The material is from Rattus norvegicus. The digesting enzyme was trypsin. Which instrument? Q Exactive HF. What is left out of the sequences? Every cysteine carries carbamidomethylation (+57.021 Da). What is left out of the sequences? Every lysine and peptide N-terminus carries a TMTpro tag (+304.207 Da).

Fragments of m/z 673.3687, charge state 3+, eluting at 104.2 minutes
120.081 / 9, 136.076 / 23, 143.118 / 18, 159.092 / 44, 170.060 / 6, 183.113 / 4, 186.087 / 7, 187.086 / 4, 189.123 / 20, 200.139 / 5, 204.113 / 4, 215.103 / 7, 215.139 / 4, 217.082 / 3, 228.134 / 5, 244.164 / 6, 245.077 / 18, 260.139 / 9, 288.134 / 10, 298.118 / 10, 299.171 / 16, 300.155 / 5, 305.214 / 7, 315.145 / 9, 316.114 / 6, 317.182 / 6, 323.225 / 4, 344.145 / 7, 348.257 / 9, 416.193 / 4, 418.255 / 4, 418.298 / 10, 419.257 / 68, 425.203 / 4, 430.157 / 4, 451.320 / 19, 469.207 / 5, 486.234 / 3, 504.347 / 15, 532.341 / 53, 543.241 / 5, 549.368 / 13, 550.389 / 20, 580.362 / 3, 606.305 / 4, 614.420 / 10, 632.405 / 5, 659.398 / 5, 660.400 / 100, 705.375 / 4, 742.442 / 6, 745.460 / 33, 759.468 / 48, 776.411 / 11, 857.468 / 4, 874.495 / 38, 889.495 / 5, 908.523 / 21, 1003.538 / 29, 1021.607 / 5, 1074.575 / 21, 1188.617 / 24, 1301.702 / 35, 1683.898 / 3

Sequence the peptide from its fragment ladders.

With m/z 673.3687 and charge 3+, the precursor has a neutral mass of 2017.084 Da.

b series, read from the N-terminus, beginning at a proton (1.007):
b1 419.257: +418.250 = N with the terminal +304.21
b2 532.341: +113.084 = L/I
b3 660.400: +128.059 = Q
b4 759.468: +99.068 = V
b5 874.495: +115.027 = D
b6 1003.538: +129.043 = E
b7 1074.575: +71.037 = A
b8 1188.617: +114.042 = N
b9 1301.702: +113.085 = L/I
End of the b ladder to MH+ - H2O: 698.38 = an unresolved gap

Result: NLQVDEANL(698.38 Da), incomplete where a mass is shown. Mass does not tell L from I, so L stands for either.

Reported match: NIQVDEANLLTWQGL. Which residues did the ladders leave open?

LTWQGL weighs 698.375, for the gap of 698.38.
The whole peptide comes to 2017.080 Da, against 2017.084 measured.

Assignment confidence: firm
Peak annotations: 159.092 [imm. W], 186.087 [AN internal], 189.123 [y2], 200.139 [QV-CO internal], 215.103 [VD internal], 215.139 [LT internal], 217.082 [DE-CO internal], 228.134 [QV internal], 245.077 [DE internal], 260.139 [TW-CO internal], 288.134 [TW internal], 299.171 [y3-H2O], 300.155 [y3-NH3], 305.214 [tag ion], 315.145 [WQ internal], 316.114 [DEA internal], 317.182 [y3], 344.145 [VDE internal], 416.193 [TWQ internal], 419.257 [b1], 430.157 [DEAN internal], 486.234 [y4-NH3], 504.347 [a2], 532.341 [b2], 632.405 [a3], 660.400 [b3], 742.442 [b4-NH3], 759.468 [b4], 857.468 [b5-NH3], 874.495 [b5], 1003.538 [b6], 1074.575 [b7], 1188.617 [b8], 1301.702 [b9], 1683.898 [b12-H2O]